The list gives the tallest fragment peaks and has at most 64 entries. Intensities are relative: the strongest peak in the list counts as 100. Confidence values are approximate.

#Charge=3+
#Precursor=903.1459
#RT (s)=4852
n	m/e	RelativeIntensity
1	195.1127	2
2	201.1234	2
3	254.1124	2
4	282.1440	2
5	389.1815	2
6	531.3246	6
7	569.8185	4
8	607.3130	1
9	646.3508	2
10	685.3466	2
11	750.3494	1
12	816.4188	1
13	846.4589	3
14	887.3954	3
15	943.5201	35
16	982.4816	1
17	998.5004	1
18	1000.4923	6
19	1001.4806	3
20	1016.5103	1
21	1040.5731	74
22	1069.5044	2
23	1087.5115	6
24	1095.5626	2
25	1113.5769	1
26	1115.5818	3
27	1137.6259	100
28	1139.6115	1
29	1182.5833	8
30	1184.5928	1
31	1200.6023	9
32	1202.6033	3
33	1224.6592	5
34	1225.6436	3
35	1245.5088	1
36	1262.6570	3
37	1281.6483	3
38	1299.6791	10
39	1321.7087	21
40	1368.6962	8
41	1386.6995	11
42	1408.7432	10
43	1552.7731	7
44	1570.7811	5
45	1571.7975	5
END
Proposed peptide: SPPFSYAHLSLVSPSPPPSLDALTAR (firm, 99%)
PTMs: none
Molecular formula: C124H191N31O37
Calculated monoisotopic mass: 2706.4017 Da
Intensity explained: 91%
Protein: Ribonucleases P/MRP subunit Pop8-like domain-containing protein (SMACR_04501, A0A8S8ZUP0)
Measured neutral mass: 2706.416 Da
Order not fixed by the main ion series: S1-P3, F4-A7, S19-L20, A22-R26
Assignments: y11 1137.6259 | y10 1040.5731 | y9 943.5201 | y13 1321.7087 | b13 1386.6995 | b12 1299.6791 | y14 1408.7432 | b11 1200.6023 | b13-H2O 1368.6962 | b11-H2O 1182.5833 | b15-H2O 1552.7731 | y5 531.3246 | b9 1000.4923 | b10 1087.5115 | b15 iso1 1571.7975 | y12 1224.6592 | b15 1570.7811 | y8 846.4589 | b12-H2O 1281.6483 | b8 887.3954 | b10-H2O 1069.5044 | int(LS) 201.1234 | int(PP) 195.1127 | y6 646.3508 | b3 282.1440 | b7 750.3494 | b9-H2O 982.4816

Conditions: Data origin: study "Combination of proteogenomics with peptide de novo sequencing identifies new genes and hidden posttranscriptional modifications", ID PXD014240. Species: Sordaria macrospora. Conditions of this sample: strain: R19027 (wild type); genotype: wild type; genome: PRJNA391581; material: mycelium; time: 7 days; medium: BMM liquid medium; method: trypsin digestion, pH 8. Proteins were digested with trypsin.